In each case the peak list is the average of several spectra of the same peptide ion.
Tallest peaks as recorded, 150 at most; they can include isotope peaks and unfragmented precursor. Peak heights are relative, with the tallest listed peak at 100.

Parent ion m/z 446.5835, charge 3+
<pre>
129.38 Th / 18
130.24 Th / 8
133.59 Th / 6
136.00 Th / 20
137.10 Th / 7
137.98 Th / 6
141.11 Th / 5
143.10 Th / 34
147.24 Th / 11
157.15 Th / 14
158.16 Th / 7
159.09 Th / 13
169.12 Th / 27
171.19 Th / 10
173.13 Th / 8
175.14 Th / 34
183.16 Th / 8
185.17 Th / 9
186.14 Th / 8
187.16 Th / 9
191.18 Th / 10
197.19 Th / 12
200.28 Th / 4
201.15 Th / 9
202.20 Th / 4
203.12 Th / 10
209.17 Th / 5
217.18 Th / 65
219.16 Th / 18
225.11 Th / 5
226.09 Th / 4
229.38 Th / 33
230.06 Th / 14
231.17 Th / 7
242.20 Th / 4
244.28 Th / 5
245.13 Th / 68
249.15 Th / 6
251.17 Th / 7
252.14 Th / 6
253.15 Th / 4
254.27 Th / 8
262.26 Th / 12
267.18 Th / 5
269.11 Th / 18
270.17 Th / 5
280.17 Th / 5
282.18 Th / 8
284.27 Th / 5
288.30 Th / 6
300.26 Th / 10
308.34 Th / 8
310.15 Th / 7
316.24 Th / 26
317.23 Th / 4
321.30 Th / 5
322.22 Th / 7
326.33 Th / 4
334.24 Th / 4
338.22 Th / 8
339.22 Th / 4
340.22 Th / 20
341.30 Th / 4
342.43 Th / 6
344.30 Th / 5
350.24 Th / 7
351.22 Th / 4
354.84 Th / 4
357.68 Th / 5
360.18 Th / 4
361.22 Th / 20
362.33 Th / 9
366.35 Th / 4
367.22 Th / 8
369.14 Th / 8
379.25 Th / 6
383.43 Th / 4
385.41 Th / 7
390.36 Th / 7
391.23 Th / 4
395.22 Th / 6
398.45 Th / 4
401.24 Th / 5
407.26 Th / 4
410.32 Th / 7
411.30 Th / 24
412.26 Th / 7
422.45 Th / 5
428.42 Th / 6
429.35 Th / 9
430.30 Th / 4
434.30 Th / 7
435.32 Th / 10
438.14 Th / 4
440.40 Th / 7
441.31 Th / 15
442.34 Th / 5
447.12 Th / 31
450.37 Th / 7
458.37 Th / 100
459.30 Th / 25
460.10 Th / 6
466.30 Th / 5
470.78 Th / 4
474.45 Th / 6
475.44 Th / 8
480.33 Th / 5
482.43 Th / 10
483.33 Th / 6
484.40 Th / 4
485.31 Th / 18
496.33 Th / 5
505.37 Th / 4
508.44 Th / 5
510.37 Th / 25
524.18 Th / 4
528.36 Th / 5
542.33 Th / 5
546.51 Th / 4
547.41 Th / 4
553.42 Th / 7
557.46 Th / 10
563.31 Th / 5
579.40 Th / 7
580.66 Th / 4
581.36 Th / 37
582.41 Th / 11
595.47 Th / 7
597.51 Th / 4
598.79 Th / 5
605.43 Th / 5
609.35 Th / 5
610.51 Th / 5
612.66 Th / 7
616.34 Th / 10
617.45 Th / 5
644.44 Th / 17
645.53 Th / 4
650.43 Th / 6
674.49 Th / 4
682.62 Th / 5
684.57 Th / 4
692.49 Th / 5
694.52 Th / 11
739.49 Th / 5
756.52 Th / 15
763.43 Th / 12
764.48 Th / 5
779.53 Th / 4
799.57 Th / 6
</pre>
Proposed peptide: MHAAVALSVPVSR
ID confidence: 0.99
Also possible: -
Modifications: none
Share of listed intensity explained: 26%
Backbone bonds with an ion: 11 of 12
Order not shown by the fragments: M1-H2
Explained peaks: 157.15 y1-H2O; 175.14 y1; 262.26 y2; 269.11 b2; 340.22 b3; 361.22 y3; 411.30 b4; 412.26 b4 isotope; 458.37 y4; 459.30 y4 isotope; 510.37 b5; 557.46 y5; 581.36 b6; 644.44 y6; 645.53 y6 isotope; 694.52 b7; 763.43 b8-H2O; 764.48 b8-H2O isotope

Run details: The sample under study is from Zea mays. The spectra were recorded with HCD fragmentation. The fragment scans are low resolution (about ±0.5 m/z).